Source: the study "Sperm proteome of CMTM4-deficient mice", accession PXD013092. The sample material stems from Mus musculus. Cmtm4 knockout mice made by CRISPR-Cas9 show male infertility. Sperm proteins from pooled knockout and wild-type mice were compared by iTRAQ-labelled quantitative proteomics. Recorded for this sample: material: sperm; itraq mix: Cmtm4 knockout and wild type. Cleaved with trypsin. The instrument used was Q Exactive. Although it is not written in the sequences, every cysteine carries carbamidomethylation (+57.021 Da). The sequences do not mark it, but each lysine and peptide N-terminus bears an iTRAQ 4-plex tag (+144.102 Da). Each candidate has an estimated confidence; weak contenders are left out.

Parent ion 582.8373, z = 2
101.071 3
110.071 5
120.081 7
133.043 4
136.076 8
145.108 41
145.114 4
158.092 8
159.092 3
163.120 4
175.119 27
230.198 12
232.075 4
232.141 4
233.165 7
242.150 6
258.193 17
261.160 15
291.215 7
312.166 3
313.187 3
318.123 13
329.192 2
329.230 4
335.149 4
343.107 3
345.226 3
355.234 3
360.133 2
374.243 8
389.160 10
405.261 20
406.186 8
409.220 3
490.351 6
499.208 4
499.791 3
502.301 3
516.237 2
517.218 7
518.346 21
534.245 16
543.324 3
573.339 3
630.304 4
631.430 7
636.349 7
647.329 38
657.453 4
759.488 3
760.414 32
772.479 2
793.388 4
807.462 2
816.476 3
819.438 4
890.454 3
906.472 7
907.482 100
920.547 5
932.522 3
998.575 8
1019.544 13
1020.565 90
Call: IFIIQACR (75%); or LFIIQACR (25%)
The sequence fits with Ile and with Leu.
Observed mass: 1163.660 Da
Marked peaks, assuming the first: 907.48 -> y_7+; 145.11 -> whole tag; 647.33 -> y_5+; 760.41 -> y_6+; 175.12 -> y_1+; 518.35 -> b_3+; 405.26 -> b_2+; 258.19 -> b_1+; 534.25 -> y_4+; 261.16 -> int(FI); 318.12 -> y_2-NH3+; 230.20 -> a_1+; 389.16 -> y_3-NH3+; 374.24 -> int(FII); 158.09 -> y_1-NH3+; 406.19 -> y_3+; 517.22 -> y_4-NH3+; 233.17 -> int(FI-CO); 120.08 -> imm F; 631.43 -> b_4+; 242.15 -> int(IQ); 490.35 -> a_3+; 335.15 -> y_2+; 232.08 -> int(AC); 133.04 -> imm C(cam); 630.30 -> y_5-NH3+; 313.19 -> int(IQA); 890.45 -> y_7-NH3+; 101.07 -> imm Q; 759.49 -> b_5+; 502.30 -> int(FIIQ); 355.23 -> int(IIQ); 360.13 -> int(QAC); 516.24 -> y_4-H2O+